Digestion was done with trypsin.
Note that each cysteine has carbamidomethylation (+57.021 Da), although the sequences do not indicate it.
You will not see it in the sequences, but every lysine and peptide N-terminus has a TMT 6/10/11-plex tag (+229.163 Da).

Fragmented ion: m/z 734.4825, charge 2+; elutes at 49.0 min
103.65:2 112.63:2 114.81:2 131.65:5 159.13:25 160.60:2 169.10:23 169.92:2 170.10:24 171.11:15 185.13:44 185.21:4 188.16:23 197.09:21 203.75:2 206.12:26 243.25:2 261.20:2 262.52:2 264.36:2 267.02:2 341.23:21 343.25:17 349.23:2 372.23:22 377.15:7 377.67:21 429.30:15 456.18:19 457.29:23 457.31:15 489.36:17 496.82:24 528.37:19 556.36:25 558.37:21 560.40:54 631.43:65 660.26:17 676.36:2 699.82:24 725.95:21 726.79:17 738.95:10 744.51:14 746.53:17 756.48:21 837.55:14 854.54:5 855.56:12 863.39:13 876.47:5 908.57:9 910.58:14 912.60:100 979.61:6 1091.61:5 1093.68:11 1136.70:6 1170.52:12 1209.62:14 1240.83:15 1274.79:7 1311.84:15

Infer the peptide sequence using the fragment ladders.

The precursor m/z of 734.4825 at charge 2+ translates to a neutral mass of 1466.950 Da.

y ions in order from the C-terminus, measured from water plus a proton (19.018):
y2 489.36: +470.34 = a gap, perhaps K(+229.16) + L/I
y3 560.40: +71.04 = A
y4 631.43: +71.03 = A
y5 744.51: +113.08 = L/I
y7 912.60: +168.09 = a gap, perhaps A + P
The whole peptide (MH+) lies 555.36 above the last y ion, matching a stretch that the mass alone does not identify

From a start of one proton (1.007), the b ions read from the N-terminal end:
b1 343.25: +342.24 = L/I with the terminal +229.16
b2 457.29: +114.04 = N
b3 556.36: +99.07 = V
b ion 837.55: +281.19 = a stretch that the mass alone does not identify
b ion 908.57: +71.02 = A
b ion 979.61: +71.04 = A
Whole peptide (MH+, less water) minus the last b ion: 470.34 = a gap, perhaps K(+229.16) + L/I

What the steps support is LNV[168.09]LAA[470.34]; they leave the rest open. I and L are not distinguished.

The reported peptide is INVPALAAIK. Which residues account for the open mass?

- PA: calculated 168.090, observed 168.09
- IK[+229.1629]: calculated 470.342, observed 470.34
The peptide's calculated mass is 1466.959 Da.

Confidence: 0.99
Fragment assignments: b1 343.25, a2 429.30, b2 457.29, y2 489.36, a3 528.37, b3 556.36, y3 560.40, y4 631.43, y5 744.51, b6 837.55, b7 908.57, y7 912.60, b8 979.61